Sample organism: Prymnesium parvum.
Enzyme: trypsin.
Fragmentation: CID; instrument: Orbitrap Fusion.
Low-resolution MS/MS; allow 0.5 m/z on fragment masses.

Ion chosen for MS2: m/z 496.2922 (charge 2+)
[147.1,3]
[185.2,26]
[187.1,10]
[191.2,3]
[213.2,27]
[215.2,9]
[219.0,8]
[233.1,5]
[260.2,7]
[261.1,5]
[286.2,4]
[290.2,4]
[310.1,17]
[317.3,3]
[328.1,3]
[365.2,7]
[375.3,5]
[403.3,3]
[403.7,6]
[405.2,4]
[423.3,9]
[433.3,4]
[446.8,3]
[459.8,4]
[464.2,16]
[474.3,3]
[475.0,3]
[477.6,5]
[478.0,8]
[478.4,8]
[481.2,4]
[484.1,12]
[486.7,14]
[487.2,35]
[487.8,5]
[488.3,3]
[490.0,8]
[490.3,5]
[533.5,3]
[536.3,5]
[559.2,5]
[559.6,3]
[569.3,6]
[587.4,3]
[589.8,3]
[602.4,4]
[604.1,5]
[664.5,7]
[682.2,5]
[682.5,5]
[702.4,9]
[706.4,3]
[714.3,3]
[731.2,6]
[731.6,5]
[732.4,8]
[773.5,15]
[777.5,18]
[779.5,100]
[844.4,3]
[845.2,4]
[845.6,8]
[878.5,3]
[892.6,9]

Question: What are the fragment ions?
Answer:
  147.1 y1
  423.3 y3
  536.3 y4
  779.5 y6
  892.6 y7
  446.8 y7^2
  213.2 b2
  569.3 b5
  682.5 b6
  845.6 b7
  185.2 a2
  310.1 y2 or b3-H2O
  487.2 prec-H2O^2

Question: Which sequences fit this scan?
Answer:
1. VLDQLLYK, probability 0.99

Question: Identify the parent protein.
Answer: Glucuronate isomerase (AB1Y20_017835, A0AB34JLC8), residues 391 to 398.